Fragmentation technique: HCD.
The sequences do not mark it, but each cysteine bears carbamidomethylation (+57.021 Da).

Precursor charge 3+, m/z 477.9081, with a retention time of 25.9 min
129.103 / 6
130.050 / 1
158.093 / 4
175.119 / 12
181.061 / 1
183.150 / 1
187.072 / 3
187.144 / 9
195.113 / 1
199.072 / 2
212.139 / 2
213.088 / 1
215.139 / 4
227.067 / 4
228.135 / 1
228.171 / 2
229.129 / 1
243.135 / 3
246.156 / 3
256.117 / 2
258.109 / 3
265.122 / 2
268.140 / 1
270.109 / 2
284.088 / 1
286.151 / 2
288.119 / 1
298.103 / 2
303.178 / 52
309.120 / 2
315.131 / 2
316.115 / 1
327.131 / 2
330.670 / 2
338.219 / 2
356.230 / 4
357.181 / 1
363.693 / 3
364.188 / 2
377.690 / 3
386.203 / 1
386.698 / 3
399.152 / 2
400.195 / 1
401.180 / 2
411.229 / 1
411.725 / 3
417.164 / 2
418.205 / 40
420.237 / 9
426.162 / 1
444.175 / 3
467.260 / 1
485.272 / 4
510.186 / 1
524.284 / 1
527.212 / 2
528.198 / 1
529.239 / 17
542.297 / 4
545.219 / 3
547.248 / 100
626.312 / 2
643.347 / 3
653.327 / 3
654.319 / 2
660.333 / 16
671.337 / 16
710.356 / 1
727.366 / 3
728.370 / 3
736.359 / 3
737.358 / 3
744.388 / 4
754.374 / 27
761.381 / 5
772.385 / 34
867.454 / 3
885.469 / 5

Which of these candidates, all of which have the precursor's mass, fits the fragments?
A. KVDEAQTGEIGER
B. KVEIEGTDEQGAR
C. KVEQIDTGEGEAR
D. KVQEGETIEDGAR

Option D. How many b and y ions does each candidate match? 8 for A, 4 for B, 5 for C and 16 for D.

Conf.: 99%
Labelled peaks:
175.119 y1 +R
246.156 y2 +A
303.178 y3 +G
418.205 y4 +D
547.248 y5 +E
660.333 y6 +I
330.670 y6 2+
761.381 y7 +T
228.171 b2 +KV
356.230 b3 +Q
485.272 b4 +E
542.297 b5 +G
671.337 b6 +E
772.385 b7 +T
386.698 b7 2+
885.469 b8 +I
158.093 y1-NH3
229.129 y2-NH3
286.151 y3-NH3
400.195 y4-H2O
401.180 y4-NH3
529.239 y5-H2O
265.122 y5-H2O 2+
338.219 b3-H2O
467.260 b4-H2O
524.284 b5-H2O
653.327 b6-H2O
754.374 b7-H2O
377.690 b7-H2O 2+
867.454 b8-H2O
643.347 a6
744.388 a7
187.072 internal EG
187.144 internal TI-CO
215.139 internal TI
228.135 internal VQ
243.135 internal IE
258.109 internal QE
270.109 internal GET-H2O
288.119 internal GET
298.103 internal EGE-H2O
315.131 internal QEG
316.115 internal EGE
417.164 internal EGET
444.175 internal QEGE